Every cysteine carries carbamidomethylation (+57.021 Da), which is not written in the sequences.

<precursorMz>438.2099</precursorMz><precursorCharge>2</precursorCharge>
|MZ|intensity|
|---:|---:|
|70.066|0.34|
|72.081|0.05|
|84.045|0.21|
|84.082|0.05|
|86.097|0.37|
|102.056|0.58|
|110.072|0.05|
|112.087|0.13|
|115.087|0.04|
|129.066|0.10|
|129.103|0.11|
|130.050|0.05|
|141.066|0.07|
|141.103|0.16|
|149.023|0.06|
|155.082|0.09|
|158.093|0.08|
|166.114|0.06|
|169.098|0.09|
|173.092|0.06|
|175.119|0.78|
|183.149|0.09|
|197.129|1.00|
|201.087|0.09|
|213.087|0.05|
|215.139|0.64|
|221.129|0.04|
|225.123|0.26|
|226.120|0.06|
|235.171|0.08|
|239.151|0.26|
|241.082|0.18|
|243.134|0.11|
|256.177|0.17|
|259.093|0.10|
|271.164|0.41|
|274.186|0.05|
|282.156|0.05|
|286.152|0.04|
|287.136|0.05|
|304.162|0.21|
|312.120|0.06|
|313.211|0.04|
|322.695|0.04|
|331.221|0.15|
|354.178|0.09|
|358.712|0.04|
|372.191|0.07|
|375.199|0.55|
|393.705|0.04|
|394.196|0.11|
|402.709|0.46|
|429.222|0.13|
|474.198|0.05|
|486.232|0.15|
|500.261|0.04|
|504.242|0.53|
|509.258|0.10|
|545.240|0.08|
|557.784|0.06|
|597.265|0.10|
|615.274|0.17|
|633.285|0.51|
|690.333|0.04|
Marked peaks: y1 = 175.119, y2 = 304.162, y3 = 375.199, y4 = 504.242, y5 = 633.285, b2 = 243.134, y1-NH3 = 158.093, y2-H2O = 286.152, y2-NH3 = 287.136, y4-H2O = 486.232, y5-H2O = 615.274, b2-H2O = 225.123, a1 = 102.056, a2 = 215.139, EA-CO internal = 173.092, EA internal = 201.087, EE-H2O internal = 241.082, EE internal = 259.093, imm(E-H2O) = 84.045, imm(L/I) = 86.097, imm(R-NH3) = 112.087
What it could be:
  ELEEAER (0.99)
Modifications: none
Share of listed intensity explained: 52%
Bonds covered: 5 of 6
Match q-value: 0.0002
Taxon: Frankia alni
Order not shown by the fragments: E1-L2

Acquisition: Source species: Frankia alni ACN14a. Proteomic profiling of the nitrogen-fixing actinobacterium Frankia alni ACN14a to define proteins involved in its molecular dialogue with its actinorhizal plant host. Experimental condition: strain: ACN14a. Protein digestion was performed with trypsin. Mass spectrometer: Q Exactive.